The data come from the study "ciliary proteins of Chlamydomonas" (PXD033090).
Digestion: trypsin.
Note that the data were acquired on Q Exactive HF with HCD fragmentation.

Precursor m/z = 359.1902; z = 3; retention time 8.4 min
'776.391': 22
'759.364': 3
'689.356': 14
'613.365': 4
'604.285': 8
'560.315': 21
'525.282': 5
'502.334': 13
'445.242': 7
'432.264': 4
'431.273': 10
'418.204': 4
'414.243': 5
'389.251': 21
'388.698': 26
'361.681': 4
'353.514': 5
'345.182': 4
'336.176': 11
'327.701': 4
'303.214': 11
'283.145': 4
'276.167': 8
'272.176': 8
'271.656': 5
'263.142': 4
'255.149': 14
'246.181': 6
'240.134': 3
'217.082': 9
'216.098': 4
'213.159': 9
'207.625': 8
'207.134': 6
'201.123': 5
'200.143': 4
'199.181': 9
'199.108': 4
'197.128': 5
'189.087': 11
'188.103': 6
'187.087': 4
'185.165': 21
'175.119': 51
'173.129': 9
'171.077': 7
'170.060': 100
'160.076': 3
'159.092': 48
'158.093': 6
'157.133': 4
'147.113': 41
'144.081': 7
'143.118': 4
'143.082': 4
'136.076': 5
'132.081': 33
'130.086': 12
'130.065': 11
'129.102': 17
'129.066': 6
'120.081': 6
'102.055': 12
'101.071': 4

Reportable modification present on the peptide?
None to report.

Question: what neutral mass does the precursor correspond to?
1074.549 Da, the result of (m/z minus 1.00728) times 3.

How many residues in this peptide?
8 residues.

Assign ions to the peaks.
imm. Q: 101.071
imm. E: 102.055
y1-NH3: 158.093
imm. W: 159.092
y1: 175.119
y3-NH3++: 207.625
y4-H2O++: 271.656
a2: 272.176
y2: 303.214
y5-H2O++: 336.176
y5++: 345.182
parent-NH3+++: 353.514
y6++: 388.698
y3-NH3: 414.243
y3: 431.273
y7++: 445.242
y4: 560.315
y5: 689.356
y6-NH3: 759.364
y6: 776.391

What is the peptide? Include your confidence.
WLSEEQKR [99%]

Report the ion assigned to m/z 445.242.
The ion at m/z 445.242 is y7++, corresponding to the last 7 residues (LSEEQKR), charge 2+.

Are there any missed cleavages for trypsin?
1 (after K7).

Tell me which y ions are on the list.
y1, y2, y3, y4, y5, y6 and y7.

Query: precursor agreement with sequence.
Since the calculated m/z is 359.1892, the error works out to +2.7 ppm.